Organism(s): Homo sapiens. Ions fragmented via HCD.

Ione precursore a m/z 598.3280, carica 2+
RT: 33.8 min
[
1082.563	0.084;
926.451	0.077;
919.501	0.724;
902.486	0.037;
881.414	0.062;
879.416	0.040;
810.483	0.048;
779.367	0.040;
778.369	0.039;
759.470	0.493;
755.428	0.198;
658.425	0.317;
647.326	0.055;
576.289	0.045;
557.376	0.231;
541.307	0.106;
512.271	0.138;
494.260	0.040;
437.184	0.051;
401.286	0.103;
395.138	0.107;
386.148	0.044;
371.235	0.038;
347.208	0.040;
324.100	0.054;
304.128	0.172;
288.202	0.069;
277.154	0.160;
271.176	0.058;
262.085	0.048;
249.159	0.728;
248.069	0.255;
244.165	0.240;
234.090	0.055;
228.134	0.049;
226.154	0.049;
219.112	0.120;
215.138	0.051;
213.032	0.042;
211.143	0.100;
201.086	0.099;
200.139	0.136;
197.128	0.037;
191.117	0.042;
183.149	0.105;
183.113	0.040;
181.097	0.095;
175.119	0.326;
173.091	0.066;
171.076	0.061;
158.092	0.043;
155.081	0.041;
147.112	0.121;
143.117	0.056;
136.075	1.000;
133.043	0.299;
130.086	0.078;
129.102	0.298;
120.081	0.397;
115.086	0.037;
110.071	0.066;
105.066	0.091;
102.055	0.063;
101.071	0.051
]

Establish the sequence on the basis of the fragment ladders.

A neutral mass of 1194.641 Da follows from the precursor at m/z 598.3280 with charge 2+.

From a start of water plus a proton (19.018), the y ions read from the C-terminal end:
y1 175.119: +156.101 = R
y2 288.202: +113.083 = L/I
y3 401.286: +113.084 = L/I
y ion 557.376: +156.090 = perhaps R, or G + V (order unknown)
y ion 658.425: +101.049 = T
y ion 759.470: +101.045 = T
y ion 919.501: +160.031 = C(+57.02)
y ion 1082.563: +163.062 = Y
Last y ion to whole peptide (MH+): 113.09 = L/I

The b series is read from the N-terminus and starts from a proton (1.007):
b2 277.154: +276.147 = perhaps L/I + Y (order unknown)
b3 437.184: +160.030 = C(+57.02)

So far the sequence reads LYC(+57.02)TT(156.090 Da)LLR, with masses in place of the unread parts. Read L as L or I.

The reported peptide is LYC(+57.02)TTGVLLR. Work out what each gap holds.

- GV: calculated 156.090, observed 156.090
Whole peptide: calculated 1194.643 Da, measured 1194.641.

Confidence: very high
Fragment matches:
| m/z | ion |
|---|---|
| 133.043 | immonium C(cam) |
| 136.075 | immonium Y |
| 158.092 | y1-17 |
| 175.119 | y1 |
| 234.090 | int. C(+57.02)T-28 |
| 249.159 | a2 |
| 262.085 | int. C(+57.02)T |
| 271.176 | y2-17 |
| 277.154 | b2 |
| 288.202 | y2 |
| 324.100 | int. YC(+57.02) |
| 371.235 | y7-18^2 |
| 401.286 | y3 |
| 437.184 | b3 |
| 557.376 | y5 |
| 658.425 | y6 |
| 759.470 | y7 |
| 919.501 | y8 |
| 1082.563 | y9 |